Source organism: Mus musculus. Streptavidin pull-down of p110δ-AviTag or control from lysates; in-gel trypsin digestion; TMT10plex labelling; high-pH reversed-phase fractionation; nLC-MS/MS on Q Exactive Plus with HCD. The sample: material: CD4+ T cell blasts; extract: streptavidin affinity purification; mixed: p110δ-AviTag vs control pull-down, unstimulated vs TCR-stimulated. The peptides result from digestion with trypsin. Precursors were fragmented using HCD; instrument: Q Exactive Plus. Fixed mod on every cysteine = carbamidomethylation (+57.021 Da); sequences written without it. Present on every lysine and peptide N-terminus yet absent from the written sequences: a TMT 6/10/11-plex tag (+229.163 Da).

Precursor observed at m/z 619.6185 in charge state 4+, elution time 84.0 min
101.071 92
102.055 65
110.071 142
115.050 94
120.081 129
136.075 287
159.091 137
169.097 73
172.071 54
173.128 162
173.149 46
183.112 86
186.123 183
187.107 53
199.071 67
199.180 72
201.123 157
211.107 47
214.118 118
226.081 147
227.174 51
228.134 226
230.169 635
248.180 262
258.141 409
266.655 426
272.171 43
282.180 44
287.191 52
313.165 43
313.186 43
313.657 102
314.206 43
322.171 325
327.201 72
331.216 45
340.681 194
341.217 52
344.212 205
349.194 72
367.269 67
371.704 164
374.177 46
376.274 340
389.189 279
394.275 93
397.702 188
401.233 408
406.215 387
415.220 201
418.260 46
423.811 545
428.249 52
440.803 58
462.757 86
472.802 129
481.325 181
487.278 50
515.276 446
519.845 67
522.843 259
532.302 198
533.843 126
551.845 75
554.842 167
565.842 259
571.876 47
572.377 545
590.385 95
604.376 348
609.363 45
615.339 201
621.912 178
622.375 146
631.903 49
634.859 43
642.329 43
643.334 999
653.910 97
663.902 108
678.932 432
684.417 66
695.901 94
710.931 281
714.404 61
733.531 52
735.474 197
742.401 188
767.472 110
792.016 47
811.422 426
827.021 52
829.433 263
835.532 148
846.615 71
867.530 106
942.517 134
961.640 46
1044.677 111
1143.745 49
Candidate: GGGNQVSLLNVVM[+15.9949]DLKK
Match confidence: 0.99
Modified residues: oxidation on M13
Chemical formula: C100[13C]12H194N25[15N]3O31S
Explained intensity: 54%
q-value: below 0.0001
From protein: Chromodomain-helicase-DNA-binding protein 4 (Chd4, Q6PDQ2)
Position in protein: 994-1010
Protein's organism: Mus musculus
Order not fixed by the main ion series: none
Interpreted peaks:
376.274,y1
733.531,y2
367.269,y2(2+)
846.615,y3
423.811,y3(2+)
961.640,y4
481.325,y4(2+)
554.842,y5(2+)
604.376,y6(2+)
653.910,y7(2+)
710.931,y8(2+)
767.472,y9(2+)
867.530,y11(2+)
287.191,b1
344.212,b2
401.233,b3
515.276,b4
643.334,b5
742.401,b6
829.433,b7
942.517,b8
1044.677,y5-CH4SO
522.843,y5-CH4SO(2+)
1143.745,y6-CH4SO
572.377,y6-CH4SO(2+)
621.912,y7-CH4SO(2+)
678.932,y8-CH4SO(2+)
735.474,y9-CH4SO(2+)
835.532,y11-CH4SO(2+)
811.422,b7-H2O
487.278,a4
615.339,a5
714.404,a6
313.186,internal NVV
314.206,internal SLL
327.201,internal LNV
341.217,internal LLN
428.249,internal QVSL
101.071,immonium Q
230.169,intact tag